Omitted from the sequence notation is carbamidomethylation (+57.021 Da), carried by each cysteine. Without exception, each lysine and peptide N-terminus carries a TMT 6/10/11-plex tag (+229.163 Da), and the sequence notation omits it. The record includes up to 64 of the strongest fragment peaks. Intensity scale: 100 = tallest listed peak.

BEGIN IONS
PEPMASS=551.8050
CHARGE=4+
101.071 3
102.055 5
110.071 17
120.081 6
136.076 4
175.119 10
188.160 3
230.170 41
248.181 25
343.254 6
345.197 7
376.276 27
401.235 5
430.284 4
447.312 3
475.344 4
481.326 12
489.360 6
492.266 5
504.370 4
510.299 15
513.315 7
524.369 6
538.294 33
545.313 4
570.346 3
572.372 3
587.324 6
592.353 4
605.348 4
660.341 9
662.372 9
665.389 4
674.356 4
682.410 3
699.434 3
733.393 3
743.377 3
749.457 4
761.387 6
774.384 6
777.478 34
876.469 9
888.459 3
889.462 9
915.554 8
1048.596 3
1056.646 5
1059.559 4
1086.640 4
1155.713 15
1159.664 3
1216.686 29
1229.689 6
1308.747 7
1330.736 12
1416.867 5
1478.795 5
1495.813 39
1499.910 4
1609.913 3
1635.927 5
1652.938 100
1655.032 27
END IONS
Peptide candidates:
- LSDDNTIGKEEIQQR | 0.90
Modified residues: only the fixed ones
Molecular formula: C87[13C]8H160N24[15N]2O33
Theoretical neutral mass: 2203.1850 Da
From protein: Spectrin alpha chain, non-erythrocytic 1 (SPTAN1, Q13813)
Matched peaks:
y1: 175.12
y7: 1159.66
y8: 1216.69
y9²⁺: 665.39
b1: 343.25
b2: 430.28
b3: 545.31
b4: 660.34
b5: 774.38
imm(Q): 101.07
imm(E): 102.06
intact tag: 230.17

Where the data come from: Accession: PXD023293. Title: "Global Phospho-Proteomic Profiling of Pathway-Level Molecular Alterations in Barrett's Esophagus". Sample species: Homo sapiens. Proteins were proteolysed with trypsin. What were the spectra measured on? Q Exactive HF-X. The software merged each recognised isotope cluster into one peak at charge 1.